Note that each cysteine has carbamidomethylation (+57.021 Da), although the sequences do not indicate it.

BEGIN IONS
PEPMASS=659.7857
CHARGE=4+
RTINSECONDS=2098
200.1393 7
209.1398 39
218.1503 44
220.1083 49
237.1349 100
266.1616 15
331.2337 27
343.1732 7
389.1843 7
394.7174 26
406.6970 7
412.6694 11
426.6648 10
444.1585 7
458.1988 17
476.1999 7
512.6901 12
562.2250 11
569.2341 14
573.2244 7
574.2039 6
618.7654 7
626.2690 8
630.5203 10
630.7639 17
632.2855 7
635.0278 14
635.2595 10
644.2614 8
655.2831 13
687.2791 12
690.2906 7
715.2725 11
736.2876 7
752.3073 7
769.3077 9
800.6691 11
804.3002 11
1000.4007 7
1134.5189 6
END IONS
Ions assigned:
y2 +AK: 218.1503
y3 +L: 331.2337
y7²⁺: 394.7174
y10 +CAD: 1134.5189
y11²⁺ +E: 632.2855
y20³⁺: 800.6691
b2 +VH: 237.1349
b7²⁺: 476.1999
b9²⁺ +GD(+23.96): 574.2039
b19³⁺: 769.3077
y2-H2O: 200.1393
a2: 209.1398
precursor-H2O⁴⁺: 655.2831
internal HK: 266.1616
internal DRA: 343.1732
internal ADDR: 458.1988
Sequence: VHKECCHGDLLECADDRADLAK, carrying an aluminium ion in place of three protons (+23.958 Da) at an undetermined site - 40%
Neutral mass: 2635.114 Da

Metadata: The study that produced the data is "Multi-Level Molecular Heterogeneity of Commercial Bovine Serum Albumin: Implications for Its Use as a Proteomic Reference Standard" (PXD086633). Sample: Bos taurus. Sample conditions: material: commercial serum albumin preparation; commercial source: Amersham/GE Healthcare; extract: reduced, carbamidomethylated, trypsin digest. Proteins were digested with trypsin. Fragmentation was carried out by HCD, with Q Exactive as the instrument.